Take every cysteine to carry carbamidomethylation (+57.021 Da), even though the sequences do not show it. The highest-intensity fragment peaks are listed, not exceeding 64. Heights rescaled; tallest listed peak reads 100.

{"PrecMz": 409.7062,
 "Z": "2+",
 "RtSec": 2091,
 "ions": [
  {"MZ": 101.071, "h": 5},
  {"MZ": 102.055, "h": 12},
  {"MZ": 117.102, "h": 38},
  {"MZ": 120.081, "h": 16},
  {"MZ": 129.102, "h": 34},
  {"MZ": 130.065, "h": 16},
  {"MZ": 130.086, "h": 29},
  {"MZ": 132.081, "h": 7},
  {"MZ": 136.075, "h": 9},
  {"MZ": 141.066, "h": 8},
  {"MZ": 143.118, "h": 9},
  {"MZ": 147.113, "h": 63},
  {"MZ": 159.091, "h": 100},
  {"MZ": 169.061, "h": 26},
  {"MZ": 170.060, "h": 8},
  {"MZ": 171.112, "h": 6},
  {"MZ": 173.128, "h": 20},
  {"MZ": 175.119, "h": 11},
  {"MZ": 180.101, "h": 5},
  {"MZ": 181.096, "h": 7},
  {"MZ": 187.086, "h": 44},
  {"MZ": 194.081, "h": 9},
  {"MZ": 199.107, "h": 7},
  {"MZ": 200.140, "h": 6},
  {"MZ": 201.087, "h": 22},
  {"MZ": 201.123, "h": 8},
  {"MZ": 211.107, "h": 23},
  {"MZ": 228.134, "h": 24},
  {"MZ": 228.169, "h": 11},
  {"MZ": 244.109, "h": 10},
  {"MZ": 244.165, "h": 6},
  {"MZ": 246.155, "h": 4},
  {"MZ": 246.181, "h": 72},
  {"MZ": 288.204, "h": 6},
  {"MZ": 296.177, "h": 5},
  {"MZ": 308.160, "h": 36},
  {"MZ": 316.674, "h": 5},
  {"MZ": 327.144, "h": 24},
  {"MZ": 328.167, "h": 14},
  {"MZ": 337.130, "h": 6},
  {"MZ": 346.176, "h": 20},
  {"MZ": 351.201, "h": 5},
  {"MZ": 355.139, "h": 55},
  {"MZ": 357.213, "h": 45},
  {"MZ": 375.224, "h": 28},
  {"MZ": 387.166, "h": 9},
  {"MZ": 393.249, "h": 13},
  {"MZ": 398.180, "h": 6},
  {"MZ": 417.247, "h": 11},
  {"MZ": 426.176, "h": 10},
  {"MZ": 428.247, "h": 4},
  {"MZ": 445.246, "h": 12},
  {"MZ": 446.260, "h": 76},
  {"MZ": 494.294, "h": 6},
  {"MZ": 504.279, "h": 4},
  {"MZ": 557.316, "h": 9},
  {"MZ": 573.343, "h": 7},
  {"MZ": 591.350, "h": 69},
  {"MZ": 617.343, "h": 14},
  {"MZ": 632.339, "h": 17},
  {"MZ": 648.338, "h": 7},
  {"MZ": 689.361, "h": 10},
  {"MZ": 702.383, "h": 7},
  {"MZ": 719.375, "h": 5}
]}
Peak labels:
- 159.09: W immonium
- 446.26: y4
- 246.18: y2
- 147.11: y1
- 355.14: b3-18
- 357.21: y3-18
- 308.16: y5-17^2
- 129.10: y1-18
- 130.09: y1-17
- 375.22: y3
- 169.06: b2-18
- 201.09: internal AE
- 632.34: y5
- 102.06: a1
- 228.17: y2-18
- 426.18: b4-18
- 244.11: internal GW
- 689.36: y6
- 387.17: internal WAE
- 316.67: y5^2
- 428.25: y4-18
Top hit: EGWAEVK, 0.99
Modified residues: none; Chemical formula: C37H55N9O12; Monoisotopic mass: 817.3970 Da; Precursor error: +1.0 ppm; Share of listed intensity explained: 55%; Protein's organism: Marchantia polymorpha; Residues whose order the peaks leave open: none

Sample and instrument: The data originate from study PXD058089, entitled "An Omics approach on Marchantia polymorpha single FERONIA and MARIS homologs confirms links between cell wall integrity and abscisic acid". The sample was prepared from Marchantia polymorpha. Experimental condition: run type: fraction series; material: thallus with rhizoids; pooled conditions: Tak-1, Tak-2, Mpfer-1, Mpmri-1; extract: strong cation exchange fractionation; fraction: SCX fraction 6. Digestion of the proteins employed trypsin. MS instrument: Q Exactive Plus | fragmentation: HCD.